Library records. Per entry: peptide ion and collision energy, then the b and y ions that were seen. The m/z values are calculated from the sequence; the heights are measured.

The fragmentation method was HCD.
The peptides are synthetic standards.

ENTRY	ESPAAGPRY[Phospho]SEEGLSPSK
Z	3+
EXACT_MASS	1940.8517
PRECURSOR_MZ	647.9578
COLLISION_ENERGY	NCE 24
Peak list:
217.082;7 "b2"
331.198;7 "y3"
418.230;7 "y4"
456.209;2 "b5"
505.211;2 "b9²⁺"
531.314;2 "y5"
588.335;12 "y6"
715.322;21 "y12²⁺"
717.378;10 "y7"
743.832;100 "y13²⁺"
779.351;43 "y14²⁺"
814.869;19 "y15²⁺"
846.420;2 "y8"
863.396;57 "y16²⁺"

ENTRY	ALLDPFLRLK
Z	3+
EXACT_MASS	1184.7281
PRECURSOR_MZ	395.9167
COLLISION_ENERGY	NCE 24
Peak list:
147.113;1 "y1"
185.128;13 "b2"
387.255;100 "y6²⁺"
416.298;2 "y3"
444.769;15 "y7²⁺"
501.311;18 "y8²⁺"
529.382;9 "y4"
557.853;3 "y9²⁺"
676.450;9 "y5"
773.503;22 "y6"
888.530;4 "y7"

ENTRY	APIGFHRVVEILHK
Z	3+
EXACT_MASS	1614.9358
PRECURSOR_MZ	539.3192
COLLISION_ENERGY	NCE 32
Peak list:
147.113;15 "y1"
169.097;23 "b2"
282.181;5 "b3"
284.172;19 "y2"
339.203;3 "b4"
397.256;6 "y3"
497.314;2 "y8²⁺"
510.340;4 "y4"
553.809;6 "b10²⁺"
565.843;8 "y9²⁺"
610.351;4 "b11²⁺"
639.382;13 "y5"
666.893;3 "b12²⁺"
667.888;100 "y11²⁺"
724.430;62 "y12²⁺"
738.451;2 "y6"
772.957;13 "y13²⁺"
1219.695;2 "b11"
1332.779;4 "b12"

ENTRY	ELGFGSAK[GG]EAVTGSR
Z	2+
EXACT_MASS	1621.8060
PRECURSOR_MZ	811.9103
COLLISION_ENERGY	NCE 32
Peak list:
175.119;8 "y1"
243.134;13 "b2"
262.151;5 "y2"
300.155;20 "b3"
319.172;25 "y3"
420.220;55 "y4"
447.224;1 "b4"
481.257;10 "y8²⁺"
516.775;6 "y9²⁺"
519.289;27 "y5"
560.291;9 "y10²⁺"
588.802;13 "y11²⁺"
590.326;53 "y6"
662.336;20 "y12²⁺"
690.847;19 "y13²⁺"
719.368;81 "y7"
747.389;5 "y14²⁺"
904.452;6 "b8"
961.506;60 "y8"
1032.543;46 "y9"
1104.532;1 "b10"
1119.575;42 "y10"
1176.597;100 "y11"
1203.600;1 "b11"
1323.665;11 "y12"
1380.687;30 "y13"

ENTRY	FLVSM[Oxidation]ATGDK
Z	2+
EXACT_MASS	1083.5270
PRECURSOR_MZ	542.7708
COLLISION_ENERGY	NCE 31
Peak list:
147.113;9 "y1"
261.160;68 "b2"
319.161;6 "y3"
360.228;5 "b3"
363.160;3 "y7²⁺"
412.695;7 "y8²⁺"
420.209;10 "y4"
491.246;10 "y5"
638.281;12 "y6"
725.313;65 "y7"
824.382;100 "y8"
937.466;12 "y9"

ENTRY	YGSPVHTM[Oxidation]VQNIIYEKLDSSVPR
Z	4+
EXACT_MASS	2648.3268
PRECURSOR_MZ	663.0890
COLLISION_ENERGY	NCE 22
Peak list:
221.092;20 "b2"
597.312;40 "y10²⁺"
653.854;100 "y11²⁺"
672.324;20 "b12²⁺"
767.417;20 "y13²⁺"
781.411;40 "y20³⁺"
810.421;60 "y21³⁺"
829.428;80 "y22³⁺"

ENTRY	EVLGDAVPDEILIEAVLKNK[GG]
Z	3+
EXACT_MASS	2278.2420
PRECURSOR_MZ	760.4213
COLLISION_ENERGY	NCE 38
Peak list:
229.118;85 "b2"
261.156;43 "y1"
342.202;7 "b3"
399.224;8 "b4"
503.294;100 "y3"
514.251;8 "b5"
585.288;31 "b6"
616.378;89 "y4"
684.356;41 "b7"
715.446;52 "y5"
786.483;73 "y6"
798.454;10 "y13²⁺"
915.526;99 "y7"
1025.479;20 "b10"
1028.610;75 "y8"
1138.563;8 "b11"
1141.694;46 "y9"
1254.778;12 "y10"
1595.900;26 "y13"

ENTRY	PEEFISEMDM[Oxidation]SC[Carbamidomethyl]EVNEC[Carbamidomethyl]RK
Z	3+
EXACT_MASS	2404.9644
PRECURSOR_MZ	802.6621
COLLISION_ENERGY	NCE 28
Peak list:
147.113;3 "y1"
227.103;52 "b2"
356.145;43 "b3"
463.245;4 "y3"
503.214;41 "b4"
591.255;4 "y9²⁺"
592.287;4 "y4"
616.298;17 "b5"
664.773;13 "y10²⁺"
703.330;4 "b6"
706.330;17 "y5"
722.287;3 "y11²⁺"
787.807;18 "y12²⁺"
805.398;8 "y6"
832.372;4 "b7"
852.328;16 "y13²⁺"
895.844;100 "y14²⁺"
934.441;8 "y7"
952.386;43 "y15²⁺"
1025.921;36 "y16²⁺"
1078.440;4 "b9"
1090.442;67 "y17²⁺"
1094.472;3 "y8"
1154.963;21 "y18²⁺"
1181.504;8 "y9"

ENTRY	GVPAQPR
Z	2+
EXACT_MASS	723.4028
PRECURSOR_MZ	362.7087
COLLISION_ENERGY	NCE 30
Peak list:
157.097;7 "b2"
175.119;9 "y1"
272.172;19 "y2"
284.664;100 "y5²⁺"
400.230;34 "y3"
471.267;79 "y4"
568.320;66 "y5"

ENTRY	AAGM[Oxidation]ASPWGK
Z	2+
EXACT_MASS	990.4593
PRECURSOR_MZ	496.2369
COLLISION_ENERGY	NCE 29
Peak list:
143.081;40 "b2"
147.113;11 "y1"
200.103;26 "b3"
204.134;32 "y2"
347.138;17 "b4"
390.214;9 "y3"
396.689;18 "y7²⁺"
418.175;3 "b5"
425.200;16 "y8²⁺"
460.718;14 "y9²⁺"
487.266;69 "y4"
505.208;3 "b6"
574.298;49 "y5"
645.336;100 "y6"
788.340;1 "b8"
792.371;13 "y7"
849.392;67 "y8"
920.429;7 "y9"